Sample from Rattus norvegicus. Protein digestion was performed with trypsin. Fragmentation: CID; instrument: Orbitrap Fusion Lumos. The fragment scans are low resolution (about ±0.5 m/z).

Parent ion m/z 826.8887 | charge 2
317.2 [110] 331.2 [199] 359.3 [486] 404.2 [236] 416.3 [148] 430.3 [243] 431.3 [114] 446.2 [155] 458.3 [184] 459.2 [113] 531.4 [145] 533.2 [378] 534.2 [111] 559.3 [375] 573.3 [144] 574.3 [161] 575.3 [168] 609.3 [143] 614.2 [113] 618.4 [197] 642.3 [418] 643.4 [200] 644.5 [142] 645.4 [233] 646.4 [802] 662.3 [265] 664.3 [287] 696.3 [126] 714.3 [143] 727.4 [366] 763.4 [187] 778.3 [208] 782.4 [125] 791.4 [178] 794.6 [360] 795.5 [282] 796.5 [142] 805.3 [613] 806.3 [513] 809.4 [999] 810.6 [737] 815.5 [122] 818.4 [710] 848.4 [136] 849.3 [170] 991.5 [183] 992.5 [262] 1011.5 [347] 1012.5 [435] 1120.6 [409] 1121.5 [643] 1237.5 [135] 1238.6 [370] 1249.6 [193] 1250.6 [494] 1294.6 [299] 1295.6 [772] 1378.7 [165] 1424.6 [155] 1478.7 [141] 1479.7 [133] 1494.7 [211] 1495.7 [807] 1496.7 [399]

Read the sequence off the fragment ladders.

The precursor appears at m/z 826.8887 with charge 2+; its neutral mass is 1651.763 Da.

The y ladder begins at 19.018 (water plus a proton) and is read from the C-terminus:
y ion 404.2: +385.2 = a stretch of undetermined residues
y ion 533.2: +129.0 = E
y ion 662.3: +129.1 = E
y ion 848.4: +186.1 = W
y ion 1011.5: +163.1 = Y
y ion 1237.5: +226.0 = tentatively E + P, or L/I + L/I, order unknown
y ion 1294.6: +57.1 = G
From the final y ion to the whole peptide (MH+): 358.2 = E with the terminal +229.16

b ladder, starting at 1.007 for a proton, read from the N-terminus:
b1 359.3: +358.3 = E with the terminal +229.16
b2 416.3: +57.0 = G
b4 642.3: +226.0 = tentatively E + P, or L/I + L/I, order unknown
b5 805.3: +163.0 = Y
b6 991.5: +186.2 = W
b7 1120.6: +129.1 = E
b8 1249.6: +129.0 = E
b10 1478.7: +229.1 = tentatively D + N, or Q + T, order unknown
What remains between the final b ion and the whole peptide (MH+, less water)? 156.1 = R

So far the sequence reads [TMT6plex]-EG[226.0 Da]YWEE[229.1 Da]R, with masses in place of the unread parts.

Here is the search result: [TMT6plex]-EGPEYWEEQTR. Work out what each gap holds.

226.0 Da is PE, whose residues add up to 226.095.
229.1 Da is QT, whose residues add up to 229.106.
Peptide mass: 1651.768 Da (calculated).

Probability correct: 0.99
Marked peaks: 331.2 a1, 359.3 b1, 404.2 y3, 416.3 b2, 533.2 y4, 534.2 y4 isotope, 642.3 b4, 643.4 b4 isotope, 662.3 y5, 805.3 b5, 848.4 y6, 991.5 b6, 1011.5 y7, 1120.6 b7, 1237.5 y9, 1249.6 b8, 1294.6 y10, 1478.7 b10, 1479.7 b10 isotope